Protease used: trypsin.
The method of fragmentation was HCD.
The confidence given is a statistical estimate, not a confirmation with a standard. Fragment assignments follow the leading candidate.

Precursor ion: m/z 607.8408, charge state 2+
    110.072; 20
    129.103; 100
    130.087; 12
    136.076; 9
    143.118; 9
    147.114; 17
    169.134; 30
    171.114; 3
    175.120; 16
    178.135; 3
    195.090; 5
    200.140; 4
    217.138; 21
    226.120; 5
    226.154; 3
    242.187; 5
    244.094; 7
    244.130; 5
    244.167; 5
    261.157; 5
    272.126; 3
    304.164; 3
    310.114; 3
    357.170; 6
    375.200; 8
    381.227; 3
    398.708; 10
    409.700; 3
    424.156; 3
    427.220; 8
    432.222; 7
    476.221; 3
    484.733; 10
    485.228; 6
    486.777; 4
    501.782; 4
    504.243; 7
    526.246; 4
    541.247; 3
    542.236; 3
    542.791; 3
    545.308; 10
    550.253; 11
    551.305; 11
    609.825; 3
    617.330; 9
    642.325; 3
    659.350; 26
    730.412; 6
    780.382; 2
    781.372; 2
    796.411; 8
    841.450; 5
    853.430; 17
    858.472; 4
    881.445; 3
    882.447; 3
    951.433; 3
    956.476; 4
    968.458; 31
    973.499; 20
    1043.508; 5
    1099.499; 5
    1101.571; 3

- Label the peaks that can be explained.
  y1 147.114
y2 261.157
y3 375.200
y4 504.243
y5 617.330
y6 730.412
y7 858.472
y8 973.499
y9++ 551.305
b2 242.187
y1-H2O 129.103
y1-NH3 130.087
y2-NH3 244.130
y7-NH3 841.450
y8-NH3 956.476
y9-NH3++ 542.791

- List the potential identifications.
  1. IKDQLLENNK [99%]
Probably mixed in: LMDGHNLQER/2 at m/z 606.79, with y1 175.120, y2 304.164, y3 432.222, y4 545.308, y5 659.350, b7 781.372, y6 796.411, y7 853.430, y8 968.458, y9 1099.499